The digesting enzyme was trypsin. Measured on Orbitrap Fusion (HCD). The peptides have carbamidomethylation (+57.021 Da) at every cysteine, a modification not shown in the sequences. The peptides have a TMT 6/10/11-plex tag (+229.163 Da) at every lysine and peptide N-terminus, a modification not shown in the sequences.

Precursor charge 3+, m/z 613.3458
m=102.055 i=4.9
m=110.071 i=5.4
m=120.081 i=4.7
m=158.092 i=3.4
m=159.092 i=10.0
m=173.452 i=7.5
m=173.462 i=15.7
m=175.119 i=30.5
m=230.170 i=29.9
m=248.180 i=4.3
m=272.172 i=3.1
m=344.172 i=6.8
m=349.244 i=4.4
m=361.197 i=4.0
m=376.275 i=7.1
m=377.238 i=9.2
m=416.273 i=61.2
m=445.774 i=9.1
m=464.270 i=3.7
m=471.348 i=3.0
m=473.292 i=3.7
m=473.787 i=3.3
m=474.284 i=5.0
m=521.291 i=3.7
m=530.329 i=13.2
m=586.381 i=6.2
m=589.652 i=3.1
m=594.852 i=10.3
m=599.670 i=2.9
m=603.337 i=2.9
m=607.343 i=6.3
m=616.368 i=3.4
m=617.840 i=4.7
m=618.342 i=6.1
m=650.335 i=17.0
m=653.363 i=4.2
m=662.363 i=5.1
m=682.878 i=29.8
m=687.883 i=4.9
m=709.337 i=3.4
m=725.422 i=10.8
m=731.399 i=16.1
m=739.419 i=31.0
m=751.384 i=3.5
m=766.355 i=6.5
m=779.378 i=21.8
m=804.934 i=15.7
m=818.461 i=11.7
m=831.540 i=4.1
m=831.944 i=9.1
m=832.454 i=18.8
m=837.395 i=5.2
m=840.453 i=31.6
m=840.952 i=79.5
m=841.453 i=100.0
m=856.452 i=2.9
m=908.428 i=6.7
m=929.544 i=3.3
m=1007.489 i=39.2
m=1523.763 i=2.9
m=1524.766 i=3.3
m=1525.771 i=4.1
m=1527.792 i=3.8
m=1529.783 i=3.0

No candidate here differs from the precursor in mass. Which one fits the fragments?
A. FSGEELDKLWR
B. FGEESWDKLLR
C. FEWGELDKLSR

The answer is FSGEELDKLWR, option A.

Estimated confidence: confident
Fragment matches: 102.055 = imm. E; 120.081 = imm. F; 158.092 = y1-NH3; 159.092 = imm. W; 175.119 = y1; 230.170 = tag ion; 344.172 = y2-NH3; 349.244 = a1; 361.197 = y2; 377.238 = b1; 416.273 = y4++; 464.270 = b2; 471.348 = internal KL; 473.292 = internal DK; 473.787 = y5++; 474.284 = y3; 521.291 = b3; 530.329 = y6++; 586.381 = internal LDK; 594.852 = y7++; 607.343 = p-H2O+++; 650.335 = b4; 682.878 = b8++; 687.883 = y9++; 731.399 = y10++; 739.419 = b9++; 751.384 = a5; 779.378 = b5; 831.540 = y4; 832.454 = b10++; 929.544 = y5-NH3; 1007.489 = b7